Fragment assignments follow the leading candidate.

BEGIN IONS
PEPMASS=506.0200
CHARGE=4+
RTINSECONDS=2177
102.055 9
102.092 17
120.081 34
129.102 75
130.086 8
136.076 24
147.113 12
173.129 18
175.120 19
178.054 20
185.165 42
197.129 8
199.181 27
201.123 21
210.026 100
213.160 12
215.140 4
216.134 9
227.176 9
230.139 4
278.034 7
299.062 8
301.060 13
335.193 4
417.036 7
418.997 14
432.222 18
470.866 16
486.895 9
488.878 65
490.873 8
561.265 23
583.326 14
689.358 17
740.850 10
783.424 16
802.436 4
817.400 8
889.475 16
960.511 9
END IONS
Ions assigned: 102.055 -> Imm-E | 120.081 -> Imm-F | 175.120 -> y1 | 185.165 -> a2 | 213.160 -> b2 | 432.222 -> y4 | 561.265 -> y5 | 689.358 -> y6 | 740.850 -> y13^2 | 802.436 -> y7 | 889.475 -> y8 | 960.511 -> y9
Likeliest peptide: VILSKEDFEASLKEAGER (near certain)
Precursor mass error: +1.6 ppm
Cleavages seen: 9 of 17
Source protein: Thioredoxin domain-containing protein 2 (TXNDC2, Q86VQ3)
Precursor neutral mass: 2020.051 Da

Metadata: Organism: Homo sapiens. Sample details: material: ejaculated spermatozoa. Proteins were proteolysed with trypsin. Method used for fragmentation: HCD.